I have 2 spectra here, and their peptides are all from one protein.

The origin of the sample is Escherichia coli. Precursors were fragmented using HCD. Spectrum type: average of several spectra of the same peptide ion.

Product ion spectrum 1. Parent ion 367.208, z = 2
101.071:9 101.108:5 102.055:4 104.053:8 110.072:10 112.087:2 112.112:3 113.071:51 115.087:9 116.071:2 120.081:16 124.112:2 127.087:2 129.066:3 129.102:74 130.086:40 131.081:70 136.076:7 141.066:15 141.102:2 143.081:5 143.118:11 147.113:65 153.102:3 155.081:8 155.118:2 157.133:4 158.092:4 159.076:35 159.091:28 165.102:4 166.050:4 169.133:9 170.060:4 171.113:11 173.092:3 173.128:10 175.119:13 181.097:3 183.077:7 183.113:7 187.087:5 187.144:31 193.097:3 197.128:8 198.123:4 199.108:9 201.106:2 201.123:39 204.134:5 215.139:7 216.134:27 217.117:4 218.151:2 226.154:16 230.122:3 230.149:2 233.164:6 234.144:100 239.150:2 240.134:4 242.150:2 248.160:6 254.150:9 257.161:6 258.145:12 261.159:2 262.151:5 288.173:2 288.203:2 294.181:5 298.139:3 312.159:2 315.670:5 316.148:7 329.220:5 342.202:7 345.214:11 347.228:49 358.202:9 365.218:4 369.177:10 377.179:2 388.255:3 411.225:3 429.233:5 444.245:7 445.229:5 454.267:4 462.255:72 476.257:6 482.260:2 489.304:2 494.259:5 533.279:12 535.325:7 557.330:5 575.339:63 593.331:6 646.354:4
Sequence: GTLDLSK
Confidence: firm, 99%
Fragment matches: 101.108: K immonium; 129.102: y1-H2O; 130.086: y1-NH3; 131.081: a2; 141.066: b2-H2O; 147.113: y1; 159.076: b2; 173.128: int. LS-CO; 183.113: int. LS-H2O; 187.144: int. TL-CO; 197.128: int. TL-H2O; 201.123: int. LS; 215.139: int. TL; 216.134: y2-H2O; 217.117: y2-NH3; 234.144: y2; 254.150: b3-H2O; 288.173: y5(2+); 298.139: int. DLS-H2O; 316.148: int. DLS; 329.220: y3-H2O; 342.202: int. LDL; 347.228: y3; 358.202: parent-H2O(2+); 369.177: b4-H2O; 429.233: int. LDLS; 444.245: y4-H2O; 445.229: y4-NH3; 462.255: y4; 482.260: b5-H2O; 557.330: y5-H2O; 575.339: y5

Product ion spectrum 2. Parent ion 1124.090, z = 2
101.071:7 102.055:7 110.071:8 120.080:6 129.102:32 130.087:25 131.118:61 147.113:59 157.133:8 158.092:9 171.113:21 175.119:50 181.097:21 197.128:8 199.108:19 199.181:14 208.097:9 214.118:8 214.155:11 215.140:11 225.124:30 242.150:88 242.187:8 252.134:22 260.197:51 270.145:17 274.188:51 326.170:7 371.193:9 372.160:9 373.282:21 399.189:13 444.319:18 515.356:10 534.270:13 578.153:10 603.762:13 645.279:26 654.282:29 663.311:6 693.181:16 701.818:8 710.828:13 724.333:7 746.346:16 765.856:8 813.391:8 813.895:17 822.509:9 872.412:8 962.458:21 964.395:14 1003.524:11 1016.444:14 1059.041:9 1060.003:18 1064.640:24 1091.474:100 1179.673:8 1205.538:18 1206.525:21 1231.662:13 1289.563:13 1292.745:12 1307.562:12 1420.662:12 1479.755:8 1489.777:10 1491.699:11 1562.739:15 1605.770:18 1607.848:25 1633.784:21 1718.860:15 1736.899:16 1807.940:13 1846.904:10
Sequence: IQPTAEGEELDLETLAAALLK + a sodium ion in place of a proton (+21.982 Da) (site open)
Confidence: firm, 99%
Fragment matches: 101.071: Q immonium; 102.055: E immonium; 129.102: y1-H2O; 130.087: y1-NH3; 147.113: y1; 214.118: int. AAA; 214.155: a2; 225.124: b2-NH3; 242.150: b2; 242.187: y2-H2O; 252.134: int. PTA-H2O; 260.197: y2; 270.145: int. PTA; 373.282: y3; 399.189: int. PTAE; 444.319: y4; 515.356: y5; 1003.524: y19(2+); 1059.041: y20-NH3(2+); 1179.673: y11; 1205.538: b11; 1206.525: b11 M+1; 1292.745: y12; 1607.848: y15; 1736.899: y16; 1807.940: y17

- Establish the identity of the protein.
  ATP-dependent RNA helicase DeaD (deaD, P0A9P6).

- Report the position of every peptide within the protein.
  GTLDLSK (143-149), IQPTAEGEELDLETLAAALLK (410-430).

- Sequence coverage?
  Of 629 residues, they cover 28 (4%).